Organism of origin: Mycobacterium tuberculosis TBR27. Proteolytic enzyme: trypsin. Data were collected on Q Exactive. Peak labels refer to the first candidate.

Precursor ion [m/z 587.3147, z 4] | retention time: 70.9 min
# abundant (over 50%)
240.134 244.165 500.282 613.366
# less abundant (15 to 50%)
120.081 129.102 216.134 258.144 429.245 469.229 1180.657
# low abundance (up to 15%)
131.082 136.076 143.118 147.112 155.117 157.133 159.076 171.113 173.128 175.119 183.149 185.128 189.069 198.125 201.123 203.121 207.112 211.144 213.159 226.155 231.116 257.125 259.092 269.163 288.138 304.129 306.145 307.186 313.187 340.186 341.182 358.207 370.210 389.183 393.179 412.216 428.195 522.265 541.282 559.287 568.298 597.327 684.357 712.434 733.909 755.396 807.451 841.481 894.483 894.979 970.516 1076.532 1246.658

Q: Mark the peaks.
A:
y1 +K: 147.11
y2 +P: 244.17
y3 +N: 358.21
y4 +A: 429.25
y5 +A: 500.28
y6 +I: 613.37
y6^2+: 307.19
y7 +V: 712.43
y8 +E: 841.48
y9 +E: 970.52
y11 +PI: 1180.66
y14^2+ +ASK: 733.91
y15^2+ +F: 807.45
y17^2+ +SS: 894.48
b2 +GT: 159.08
b3 +V: 258.14
b4 +M: 389.18
b6 +GL: 559.29
y1-H2O: 129.10
y2-H2O: 226.16
y3-NH3: 341.18
y4-NH3: 412.22
b3-H2O: 240.13
b5-H2O: 428.20
b6-H2O: 541.28
a2: 131.08
internal GL-CO: 143.12
internal IA-CO: 157.13
internal GL: 171.11
internal TV-CO: 173.13
internal PI-CO: 183.15
internal IA: 185.13
internal MG: 189.07
internal SK-H2O: 198.13
internal TV: 201.12
internal VM-CO: 203.12
internal PI: 211.14
internal VI: 213.16
internal SK: 216.13
internal VM: 231.12
internal AAN: 257.13
internal EE: 259.09
internal VMG: 288.14
internal SFA: 306.15
internal SKP: 313.19
internal PIE: 340.19
internal IAAN: 370.21
internal SSFA: 393.18
internal PIEE: 469.23
internal PIEEV: 568.30
immonium F: 120.08

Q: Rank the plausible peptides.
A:
- GTVMGLSSFASKPIEEVIAANPK (confidence 99%)

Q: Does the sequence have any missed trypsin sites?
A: Missed sites: 0.